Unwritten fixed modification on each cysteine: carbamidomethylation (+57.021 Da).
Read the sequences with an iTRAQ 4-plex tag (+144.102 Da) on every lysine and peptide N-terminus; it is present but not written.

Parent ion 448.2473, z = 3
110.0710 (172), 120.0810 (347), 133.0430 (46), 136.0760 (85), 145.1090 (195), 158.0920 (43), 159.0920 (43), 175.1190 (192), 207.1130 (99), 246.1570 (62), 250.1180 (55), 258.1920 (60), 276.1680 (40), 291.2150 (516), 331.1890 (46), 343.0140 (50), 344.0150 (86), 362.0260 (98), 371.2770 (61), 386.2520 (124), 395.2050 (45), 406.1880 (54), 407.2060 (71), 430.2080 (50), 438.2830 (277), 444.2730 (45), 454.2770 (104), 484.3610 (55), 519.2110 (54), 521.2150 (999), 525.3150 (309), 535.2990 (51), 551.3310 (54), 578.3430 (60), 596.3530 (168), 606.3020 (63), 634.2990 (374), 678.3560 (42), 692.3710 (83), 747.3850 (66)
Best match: TCDLLASFK (very high)
Elemental formula: C54[13C]6H99N13[15N]2O17S
Error: -0.4 ppm
Intensity explained: 65%
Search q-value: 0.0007
Observed mass: 1341.720 Da
Order not shown by the fragments: none
Interpreted peaks:
- y1, 291.2150
- y2, 438.2830
- y3, 525.3150
- y4, 596.3530
- b1, 246.1570
- b2, 406.1880
- b3, 521.2150
- b4, 634.2990
- b5, 747.3850
- y4-H2O, 578.3430
- a4, 606.3020
- imm F, 120.0810
- imm C(cam), 133.0430
- intact tag, 145.1090

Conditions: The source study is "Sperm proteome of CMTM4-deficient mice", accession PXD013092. Material from Mus musculus was analysed. Conditions of this sample: material: sperm; itraq mix: Cmtm4 knockout and wild type. The peptides result from digestion with trypsin. Acquisition instrument: Q Exactive.